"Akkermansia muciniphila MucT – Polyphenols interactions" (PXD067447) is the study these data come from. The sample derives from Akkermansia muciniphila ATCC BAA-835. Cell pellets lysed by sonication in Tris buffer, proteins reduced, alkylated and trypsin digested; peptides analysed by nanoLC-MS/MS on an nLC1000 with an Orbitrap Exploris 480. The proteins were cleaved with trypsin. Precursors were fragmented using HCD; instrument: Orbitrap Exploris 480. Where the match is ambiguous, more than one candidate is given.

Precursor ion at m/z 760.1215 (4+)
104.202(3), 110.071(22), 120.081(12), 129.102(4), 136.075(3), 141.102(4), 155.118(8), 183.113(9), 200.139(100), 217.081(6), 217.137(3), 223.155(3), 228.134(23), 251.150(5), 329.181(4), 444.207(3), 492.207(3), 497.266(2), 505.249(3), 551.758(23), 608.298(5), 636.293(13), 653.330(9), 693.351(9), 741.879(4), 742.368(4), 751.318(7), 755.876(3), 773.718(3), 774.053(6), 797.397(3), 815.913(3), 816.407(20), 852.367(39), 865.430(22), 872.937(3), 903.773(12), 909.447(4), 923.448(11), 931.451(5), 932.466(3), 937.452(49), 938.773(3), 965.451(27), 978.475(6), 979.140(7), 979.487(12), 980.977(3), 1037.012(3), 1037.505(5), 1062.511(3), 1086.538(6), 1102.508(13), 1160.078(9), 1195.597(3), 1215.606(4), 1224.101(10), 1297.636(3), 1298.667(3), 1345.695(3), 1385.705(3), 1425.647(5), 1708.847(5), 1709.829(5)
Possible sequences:
#1 NITDFGAFVDLRGMDGLLHITDMSWGR 0.99
Modified residues: none
Monoisotopic mass: 3036.4586 Da
Share of listed intensity explained: 81%
Bonds covered: 16 of 26
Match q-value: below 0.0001
Protein match: 30S ribosomal protein S1 (Amuc_0247, B2UME1)
Position in protein: 195-221
Annotated peaks:
110.07  imm H
120.08  imm F
200.14  a(2)
217.08  int TD
223.16  int LH-CO
228.13  b(2)
251.15  int LH
329.18  b(3)
444.21  b(4)
505.25  y(4)
551.76  y(9)++
608.30  y(10)++
636.29  y(5)
653.33  y(17)+++
693.35  y(12)++
742.37  y(13)-NH3++
751.32  y(6)
755.88  p-NH3++++
773.72  y(20)+++
774.05  y(20)+++ isotope
797.40  y(21)+++
816.41  y(22)+++
852.37  y(7)
865.43  y(23)+++
903.77  y(24)+++
937.45  y(25)+++
965.45  y(8)
979.49  y(17)++
1037.01  b(19)++
1037.51  b(19)++ isotope
1086.54  y(19)++
1102.51  y(9)
1160.08  y(20)++
1195.60  y(21)++
1215.61  y(10)
1224.10  y(22)++
1297.64  y(23)++
1385.71  y(12)